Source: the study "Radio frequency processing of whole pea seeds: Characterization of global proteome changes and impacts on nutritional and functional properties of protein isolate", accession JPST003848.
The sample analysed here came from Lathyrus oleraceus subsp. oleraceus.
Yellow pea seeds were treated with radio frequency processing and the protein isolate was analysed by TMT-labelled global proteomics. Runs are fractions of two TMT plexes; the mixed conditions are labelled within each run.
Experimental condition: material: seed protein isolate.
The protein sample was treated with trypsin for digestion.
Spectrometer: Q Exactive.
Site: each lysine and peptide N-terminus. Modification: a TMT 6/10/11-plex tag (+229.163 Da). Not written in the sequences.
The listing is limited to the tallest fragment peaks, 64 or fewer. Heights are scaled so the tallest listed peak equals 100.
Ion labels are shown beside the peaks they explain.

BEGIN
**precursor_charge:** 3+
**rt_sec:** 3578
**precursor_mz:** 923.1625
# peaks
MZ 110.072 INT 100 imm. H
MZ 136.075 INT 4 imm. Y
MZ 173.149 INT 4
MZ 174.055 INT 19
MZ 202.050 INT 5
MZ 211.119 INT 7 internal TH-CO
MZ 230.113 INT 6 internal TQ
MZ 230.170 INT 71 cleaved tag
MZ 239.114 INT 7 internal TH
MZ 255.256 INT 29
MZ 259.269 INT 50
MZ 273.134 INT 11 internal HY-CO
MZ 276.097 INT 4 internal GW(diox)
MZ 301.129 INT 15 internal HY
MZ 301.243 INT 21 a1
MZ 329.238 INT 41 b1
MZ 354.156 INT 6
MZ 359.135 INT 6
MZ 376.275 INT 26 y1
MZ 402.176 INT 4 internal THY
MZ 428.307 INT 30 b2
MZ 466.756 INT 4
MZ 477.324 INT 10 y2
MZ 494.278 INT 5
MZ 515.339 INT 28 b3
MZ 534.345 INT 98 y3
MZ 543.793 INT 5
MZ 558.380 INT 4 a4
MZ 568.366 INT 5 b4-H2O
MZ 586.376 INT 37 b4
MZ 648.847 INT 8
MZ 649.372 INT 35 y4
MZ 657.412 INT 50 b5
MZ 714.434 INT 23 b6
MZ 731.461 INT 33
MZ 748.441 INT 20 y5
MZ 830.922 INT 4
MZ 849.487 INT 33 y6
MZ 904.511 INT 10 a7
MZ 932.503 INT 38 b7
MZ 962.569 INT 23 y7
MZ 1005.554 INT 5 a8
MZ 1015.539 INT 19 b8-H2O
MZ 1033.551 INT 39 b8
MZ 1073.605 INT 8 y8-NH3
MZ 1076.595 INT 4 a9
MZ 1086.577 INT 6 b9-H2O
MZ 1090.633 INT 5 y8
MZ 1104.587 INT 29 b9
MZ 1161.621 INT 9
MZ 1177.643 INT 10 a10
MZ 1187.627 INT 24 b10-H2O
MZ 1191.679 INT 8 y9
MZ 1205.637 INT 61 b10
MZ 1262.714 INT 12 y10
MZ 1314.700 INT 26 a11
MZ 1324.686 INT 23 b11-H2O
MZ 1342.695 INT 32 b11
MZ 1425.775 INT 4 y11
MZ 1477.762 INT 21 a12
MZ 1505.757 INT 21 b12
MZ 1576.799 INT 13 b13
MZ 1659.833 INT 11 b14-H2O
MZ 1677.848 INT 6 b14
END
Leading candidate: VVSAAGW(diox)TATHYATQLTVDGTK, highly likely
Modifications: dioxidation on W7
Chemical formula: C117[13C]8H197N29[15N]2O39
Monoisotopic mass: 2766.4594 Da
Precursor mass error: +2.3 ppm
Bonds covered: 21 of 21
Source protein: Seed biotin-containing protein SBP65 (KIW84_057599, A0A9D4X1H4)
Protein positions: 389-410
Protein's organism: Pisum sativum